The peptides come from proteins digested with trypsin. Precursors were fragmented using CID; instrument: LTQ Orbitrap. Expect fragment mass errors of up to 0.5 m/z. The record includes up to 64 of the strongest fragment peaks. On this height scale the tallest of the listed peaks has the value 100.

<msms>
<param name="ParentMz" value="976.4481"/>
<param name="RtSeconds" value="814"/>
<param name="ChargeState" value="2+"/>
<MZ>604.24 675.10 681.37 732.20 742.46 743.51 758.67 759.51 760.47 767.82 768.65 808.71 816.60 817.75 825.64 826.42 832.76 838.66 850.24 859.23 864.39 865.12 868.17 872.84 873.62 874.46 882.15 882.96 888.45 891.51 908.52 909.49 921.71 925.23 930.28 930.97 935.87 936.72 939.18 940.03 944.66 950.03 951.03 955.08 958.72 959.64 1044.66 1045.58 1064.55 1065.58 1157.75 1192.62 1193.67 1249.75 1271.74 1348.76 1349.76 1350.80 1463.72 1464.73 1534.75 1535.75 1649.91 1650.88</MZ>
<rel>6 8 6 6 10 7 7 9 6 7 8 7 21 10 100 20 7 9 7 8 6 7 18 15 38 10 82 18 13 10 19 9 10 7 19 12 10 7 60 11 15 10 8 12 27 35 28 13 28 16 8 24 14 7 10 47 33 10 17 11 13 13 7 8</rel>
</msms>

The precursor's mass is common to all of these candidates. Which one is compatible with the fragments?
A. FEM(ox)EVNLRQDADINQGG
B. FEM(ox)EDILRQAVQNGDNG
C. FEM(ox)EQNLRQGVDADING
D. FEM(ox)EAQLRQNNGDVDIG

Answer: C

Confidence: 99%
Identified fragments: 604.24 -> y_6; 888.45 -> y_9; 1044.66 -> y_10; 1157.75 -> y_11; 1271.74 -> y_12; 838.66 -> y_15++; 681.37 -> b_5; 908.52 -> b_7; 1064.55 -> b_8; 1192.62 -> b_9; 1249.75 -> b_10; 1348.76 -> b_11; 1463.72 -> b_12; 1534.75 -> b_13; 1649.91 -> b_14; 825.64 -> b_14++; 882.15 -> b_15++; 939.18 -> b_16++; 742.46 -> y_8-H2O; 891.51 -> b_7-NH3; 909.49 -> b_7 13C; 1045.58 -> y_10 13C; 1065.58 -> b_8 13C; 1193.67 -> b_9 13C; 1349.76 -> b_11 13C; 1464.73 -> b_12 13C; 1535.75 -> b_13 13C; 1650.88 -> b_14 13C